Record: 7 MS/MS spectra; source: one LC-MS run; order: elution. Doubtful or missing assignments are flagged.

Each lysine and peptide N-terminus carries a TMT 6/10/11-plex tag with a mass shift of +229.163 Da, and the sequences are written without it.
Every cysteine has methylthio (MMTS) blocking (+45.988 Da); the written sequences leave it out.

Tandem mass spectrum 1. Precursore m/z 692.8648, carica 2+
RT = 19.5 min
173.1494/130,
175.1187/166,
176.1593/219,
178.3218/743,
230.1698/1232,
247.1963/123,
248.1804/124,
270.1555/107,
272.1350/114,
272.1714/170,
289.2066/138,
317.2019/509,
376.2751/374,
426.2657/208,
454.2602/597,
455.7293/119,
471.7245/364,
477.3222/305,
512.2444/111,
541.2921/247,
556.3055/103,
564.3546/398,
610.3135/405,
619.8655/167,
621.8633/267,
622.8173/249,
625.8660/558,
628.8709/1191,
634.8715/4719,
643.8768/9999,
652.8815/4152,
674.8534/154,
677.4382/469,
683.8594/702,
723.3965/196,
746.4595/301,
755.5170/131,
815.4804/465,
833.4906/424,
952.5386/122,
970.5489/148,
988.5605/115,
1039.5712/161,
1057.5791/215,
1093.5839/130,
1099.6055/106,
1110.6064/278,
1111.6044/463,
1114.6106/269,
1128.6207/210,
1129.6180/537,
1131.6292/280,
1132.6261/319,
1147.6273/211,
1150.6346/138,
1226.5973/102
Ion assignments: 376.2751 -> y1, 477.3222 -> y2, 564.3546 -> y3, 677.4382 -> y4, 317.2019 -> b1, 454.2602 -> b2, 541.2921 -> b3, 746.4595 -> y5-H3PO4, 833.4906 -> y6-H3PO4, 970.5489 -> y7-H3PO4, 610.3135 -> b4-H3PO4, 723.3965 -> b5-H3PO4, 289.2066 -> a1, 426.2657 -> a2, 643.8768 -> prec-H3PO4²⁺, 683.8594 -> prec-H2O²⁺, 230.1698 -> intact tag
Likeliest peptide: SHSS[+79.9663]LSTK, 98%
Calculated monoisotopic mass: 1383.7165 Da | Bonds covered: 7 of 7 | Protein: Type-1 angiotensin II receptor A (Agtr1a, P29754) | Residues the ladder does not order: none

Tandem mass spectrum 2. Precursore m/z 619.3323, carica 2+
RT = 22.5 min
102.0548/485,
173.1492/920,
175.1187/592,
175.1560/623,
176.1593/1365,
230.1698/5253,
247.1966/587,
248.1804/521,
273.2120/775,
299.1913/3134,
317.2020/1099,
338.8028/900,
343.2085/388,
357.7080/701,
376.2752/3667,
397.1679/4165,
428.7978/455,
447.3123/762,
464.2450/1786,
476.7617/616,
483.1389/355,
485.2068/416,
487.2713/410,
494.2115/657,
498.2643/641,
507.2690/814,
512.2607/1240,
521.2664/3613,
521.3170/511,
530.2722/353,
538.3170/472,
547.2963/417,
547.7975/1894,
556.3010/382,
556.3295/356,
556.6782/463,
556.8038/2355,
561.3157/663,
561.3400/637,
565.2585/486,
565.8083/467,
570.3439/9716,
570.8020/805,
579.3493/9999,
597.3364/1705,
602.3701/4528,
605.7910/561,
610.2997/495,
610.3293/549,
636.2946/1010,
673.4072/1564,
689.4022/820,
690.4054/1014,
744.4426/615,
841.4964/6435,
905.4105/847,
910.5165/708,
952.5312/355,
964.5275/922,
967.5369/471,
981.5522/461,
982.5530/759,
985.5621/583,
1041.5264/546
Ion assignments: 376.2752 -> y1, 602.3701 -> y3, 673.4072 -> y4, 744.4426 -> y5, 841.4964 -> y6, 397.1679 -> b1, 565.2585 -> b3, 636.2946 -> b4, 538.3170 -> b4-H3PO4, 570.3439 -> prec-H3PO4²⁺, 610.3293 -> prec-H2O²⁺, 102.0548 -> immonium E, 230.1698 -> intact tag
Likeliest peptide: S[+79.9663]PAAPEK, 99%
Calculated monoisotopic mass: 1236.6521 Da | Bonds covered: 5 of 6 | Protein: Cytosolic endo-beta-N-acetylglucosaminidase (Engase, Q8BX80) | Residues the ladder does not order: P5-E6

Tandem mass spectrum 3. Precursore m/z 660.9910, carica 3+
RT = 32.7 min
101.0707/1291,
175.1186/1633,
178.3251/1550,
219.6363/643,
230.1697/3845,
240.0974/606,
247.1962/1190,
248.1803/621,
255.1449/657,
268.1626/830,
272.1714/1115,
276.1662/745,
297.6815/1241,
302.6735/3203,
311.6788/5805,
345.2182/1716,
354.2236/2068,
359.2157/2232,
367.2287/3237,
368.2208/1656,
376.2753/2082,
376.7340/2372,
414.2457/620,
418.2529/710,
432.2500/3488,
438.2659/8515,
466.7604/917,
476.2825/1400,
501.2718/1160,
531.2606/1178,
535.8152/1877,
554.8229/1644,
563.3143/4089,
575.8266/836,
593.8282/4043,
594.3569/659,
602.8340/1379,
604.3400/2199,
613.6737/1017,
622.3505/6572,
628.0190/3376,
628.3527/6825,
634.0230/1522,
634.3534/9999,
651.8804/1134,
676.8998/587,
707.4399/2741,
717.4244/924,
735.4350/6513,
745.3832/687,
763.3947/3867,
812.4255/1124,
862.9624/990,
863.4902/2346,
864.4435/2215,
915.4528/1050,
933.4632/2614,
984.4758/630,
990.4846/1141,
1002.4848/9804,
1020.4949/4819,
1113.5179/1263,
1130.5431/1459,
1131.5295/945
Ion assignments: 175.1186 -> y1, 276.1662 -> y2, 476.2825 -> y4, 563.3143 -> y5, 634.3534 -> y6, 763.3947 -> y7, 864.4435 -> y8, 367.2287 -> b1, 438.2659 -> b2, 219.6363 -> b2²⁺, 268.1626 -> b3²⁺, 622.3505 -> b4, 311.6788 -> b4²⁺, 735.4350 -> b5, 368.2208 -> b5²⁺, 863.4902 -> b6, 432.2500 -> b6²⁺, 745.3832 -> y7-H2O, 933.4632 -> y9-H3PO4, 1020.4949 -> y10-H3PO4, 604.3400 -> b4-H2O, 302.6735 -> b4-H2O²⁺, 717.4244 -> b5-H2O, 359.2157 -> b5-H2O²⁺, 466.7604 -> b7-H2O²⁺, 594.3569 -> a4, 707.4399 -> a5, 101.0707 -> immonium Q, 230.1697 -> intact tag
Likeliest peptide: HAPSLQSS[+79.9663]TEASSITR, 60% / HAPSLQS[+79.9663]STEASSITR, 35%
Protein: Ral GTPase activating protein, alpha subunit 1 (Ralgapa1, A0A2I3BRX9)

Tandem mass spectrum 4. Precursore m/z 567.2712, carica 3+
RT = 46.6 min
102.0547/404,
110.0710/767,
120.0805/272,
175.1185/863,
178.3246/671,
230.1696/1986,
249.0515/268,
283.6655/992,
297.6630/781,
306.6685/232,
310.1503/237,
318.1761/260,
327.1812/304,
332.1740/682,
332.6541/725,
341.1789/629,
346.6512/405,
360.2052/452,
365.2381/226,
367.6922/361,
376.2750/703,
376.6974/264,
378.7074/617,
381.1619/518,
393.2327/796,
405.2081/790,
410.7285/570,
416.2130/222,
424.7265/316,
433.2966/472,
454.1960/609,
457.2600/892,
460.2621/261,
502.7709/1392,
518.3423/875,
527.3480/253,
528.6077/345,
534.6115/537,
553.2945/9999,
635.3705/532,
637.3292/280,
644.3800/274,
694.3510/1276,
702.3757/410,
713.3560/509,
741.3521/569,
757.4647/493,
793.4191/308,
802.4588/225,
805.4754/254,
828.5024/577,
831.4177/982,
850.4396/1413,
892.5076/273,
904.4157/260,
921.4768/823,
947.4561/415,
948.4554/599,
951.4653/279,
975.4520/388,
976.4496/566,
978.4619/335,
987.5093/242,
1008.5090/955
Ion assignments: 175.1185 -> y1, 637.3292 -> y5, 694.3510 -> y6, 793.4191 -> y7, 850.4396 -> y8, 921.4768 -> y9, 1008.5090 -> y10, 346.6512 -> b4²⁺, 454.1960 -> b7²⁺, 457.2600 -> b3-H3PO4, 297.6630 -> b4-H3PO4²⁺, 341.1789 -> b5-H3PO4²⁺, 381.1619 -> b5-H2O²⁺, 376.6974 -> b6-H3PO4²⁺, 405.2081 -> b7-H3PO4²⁺, 534.6115 -> prec-H3PO4³⁺, 110.0710 -> immonium H, 120.0805 -> immonium F, 230.1696 -> intact tag
Likeliest peptide: S[+79.9663]SAHSAGVGSIFDR, 60% / SS[+79.9663]AHSAGVGSIFDR, 35%
Protein: Retinoic acid receptor RXR-gamma (Rxrg, P28705)

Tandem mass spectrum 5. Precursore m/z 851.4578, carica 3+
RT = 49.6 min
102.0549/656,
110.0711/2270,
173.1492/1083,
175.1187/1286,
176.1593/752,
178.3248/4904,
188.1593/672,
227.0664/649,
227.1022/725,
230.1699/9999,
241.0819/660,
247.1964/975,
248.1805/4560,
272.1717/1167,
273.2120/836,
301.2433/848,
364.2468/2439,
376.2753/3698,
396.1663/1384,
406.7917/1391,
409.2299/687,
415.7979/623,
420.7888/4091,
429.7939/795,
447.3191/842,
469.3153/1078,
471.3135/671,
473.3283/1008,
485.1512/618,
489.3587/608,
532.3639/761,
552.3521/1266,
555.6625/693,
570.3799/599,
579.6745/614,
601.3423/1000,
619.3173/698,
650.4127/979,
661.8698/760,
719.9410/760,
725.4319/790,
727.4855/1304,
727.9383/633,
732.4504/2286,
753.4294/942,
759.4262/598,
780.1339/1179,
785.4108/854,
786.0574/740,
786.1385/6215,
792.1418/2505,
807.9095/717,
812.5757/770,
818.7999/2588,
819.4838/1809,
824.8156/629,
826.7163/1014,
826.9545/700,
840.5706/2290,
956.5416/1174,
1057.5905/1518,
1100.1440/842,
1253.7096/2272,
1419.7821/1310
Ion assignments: 175.1187 -> y1, 272.1717 -> y2, 409.2299 -> y3, 732.4504 -> y6, 819.4838 -> y7, 956.5416 -> y8, 1057.5905 -> y9, 1253.7096 -> y11, 807.9095 -> y14²⁺, 661.8698 -> y12-H3PO4²⁺, 1419.7821 -> y13-H3PO4, 727.4855 -> b3-H3PO4, 364.2468 -> b3-H3PO4²⁺, 840.5706 -> b4-H3PO4, 420.7888 -> b4-H3PO4²⁺, 469.3153 -> b5-H3PO4²⁺, 601.3423 -> b7-H3PO4²⁺, 273.2120 -> a1, 818.7999 -> prec-H3PO4³⁺, 619.3173 -> internal PVTHSP, 110.0711 -> immonium H, 230.1699 -> intact tag
Likeliest peptide: AKS[+79.9663]LPPS[+79.9663]PVTHSPLLHPR, 99%
Calculated monoisotopic mass: 2551.3483 Da | Bonds covered: 9 of 17 | Protein: Obscurin (Obscn, A2AAJ9) | Residues the ladder does not order: A1-L4, P5-S7, P8-V9, P13-L15

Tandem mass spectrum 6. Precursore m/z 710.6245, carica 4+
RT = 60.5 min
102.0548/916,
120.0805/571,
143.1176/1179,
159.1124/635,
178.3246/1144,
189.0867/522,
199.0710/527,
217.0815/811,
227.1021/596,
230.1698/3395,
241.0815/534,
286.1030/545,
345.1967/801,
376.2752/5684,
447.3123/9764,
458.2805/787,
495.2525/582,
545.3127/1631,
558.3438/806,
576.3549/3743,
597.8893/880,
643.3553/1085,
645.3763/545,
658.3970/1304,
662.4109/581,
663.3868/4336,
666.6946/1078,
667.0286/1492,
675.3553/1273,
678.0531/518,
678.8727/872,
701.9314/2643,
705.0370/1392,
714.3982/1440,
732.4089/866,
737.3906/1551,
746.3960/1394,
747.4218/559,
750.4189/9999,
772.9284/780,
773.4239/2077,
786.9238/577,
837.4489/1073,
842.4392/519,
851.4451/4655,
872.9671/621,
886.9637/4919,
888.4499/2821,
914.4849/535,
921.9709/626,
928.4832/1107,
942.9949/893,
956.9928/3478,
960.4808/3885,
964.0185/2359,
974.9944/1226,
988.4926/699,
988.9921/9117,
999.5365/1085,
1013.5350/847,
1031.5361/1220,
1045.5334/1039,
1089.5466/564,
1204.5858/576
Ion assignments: 376.2752 -> y1, 447.3123 -> y2, 576.3549 -> y3, 663.3868 -> y4, 750.4189 -> y5, 345.1967 -> b1, 458.2805 -> b2, 545.3127 -> b3, 658.3970 -> b4, 773.4239 -> b5, 888.4499 -> b6, 1204.5858 -> b9, 737.3906 -> b11²⁺, 786.9238 -> b12²⁺, 851.4451 -> b13²⁺, 886.9637 -> b14²⁺, 960.4808 -> b15²⁺, 988.9921 -> b16²⁺, 1045.5334 -> b17²⁺, 558.3438 -> y3-H2O, 645.3763 -> y4-H2O, 732.4089 -> y5-H2O, 842.4392 -> b13-H2O²⁺, 189.0867 -> internal TS, 199.0710 -> internal DT-H2O, 217.0815 -> internal DT, 102.0548 -> immonium E, 230.1698 -> intact tag
Likeliest peptide: DLSIDDTSQIRVEAM[+15.9949]GISSEAK, 99%
Calculated monoisotopic mass: 2838.4686 Da | Bonds covered: 18 of 21 | Protein: Titin (Ttn, A2ASS6) | Residues the ladder does not order: T7-Q9, I10-R11

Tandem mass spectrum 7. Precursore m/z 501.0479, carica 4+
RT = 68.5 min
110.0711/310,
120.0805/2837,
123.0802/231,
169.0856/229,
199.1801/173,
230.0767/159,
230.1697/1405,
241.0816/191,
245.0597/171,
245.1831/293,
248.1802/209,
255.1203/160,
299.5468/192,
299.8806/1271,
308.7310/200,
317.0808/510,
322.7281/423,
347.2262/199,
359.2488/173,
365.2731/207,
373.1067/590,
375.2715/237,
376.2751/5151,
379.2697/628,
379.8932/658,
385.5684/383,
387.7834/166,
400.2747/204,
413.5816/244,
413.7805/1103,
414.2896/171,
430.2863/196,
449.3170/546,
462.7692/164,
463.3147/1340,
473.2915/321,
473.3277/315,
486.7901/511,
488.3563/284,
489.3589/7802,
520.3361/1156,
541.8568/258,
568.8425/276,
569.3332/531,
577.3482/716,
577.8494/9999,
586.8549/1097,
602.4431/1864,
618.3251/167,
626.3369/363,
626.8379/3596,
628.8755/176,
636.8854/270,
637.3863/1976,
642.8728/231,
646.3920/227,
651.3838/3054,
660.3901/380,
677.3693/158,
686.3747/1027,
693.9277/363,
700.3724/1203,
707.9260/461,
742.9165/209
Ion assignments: 376.2751 -> y1, 489.3589 -> y2, 245.1831 -> y2²⁺, 602.4431 -> y3, 322.7281 -> b2²⁺, 379.2697 -> b3²⁺, 462.7692 -> b4²⁺, 626.8379 -> b7²⁺, 700.3724 -> b8²⁺, 359.2488 -> y1-NH3, 413.7805 -> b4-H3PO4²⁺, 463.3147 -> b5-H3PO4²⁺, 520.3361 -> b6-H3PO4²⁺, 577.8494 -> b7-H3PO4²⁺, 618.3251 -> b7-NH3²⁺, 651.3838 -> b8-H3PO4²⁺, 707.9260 -> b9-H3PO4²⁺, 230.0767 -> internal ND, 120.0805 -> immonium F, 230.1697 -> intact tag
Likeliest peptide: GKIS[+79.9663]VNDFIIK, 99%
Calculated monoisotopic mass: 2000.1680 Da | Bonds covered: 7 of 10 | Protein: Dihydrolipoyllysine-residue acetyltransferase component of pyruvate dehydrogenase complex, mitochondrial (Dlat, Q8BMF4) | Residues the ladder does not order: G1-K2, V5-D7

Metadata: The biological source of the sample is Mus musculus. Conditions of this sample: strain: C57BL/6J; material: quadriceps muscle; extract: TiO2 phosphopeptide enrichment (acetyl-lysine flow-through); sex: female; mixed groups: young, aged, aged + Corylin, pooled reference. The digest was prepared with trypsin. MS used: Orbitrap Fusion Lumos.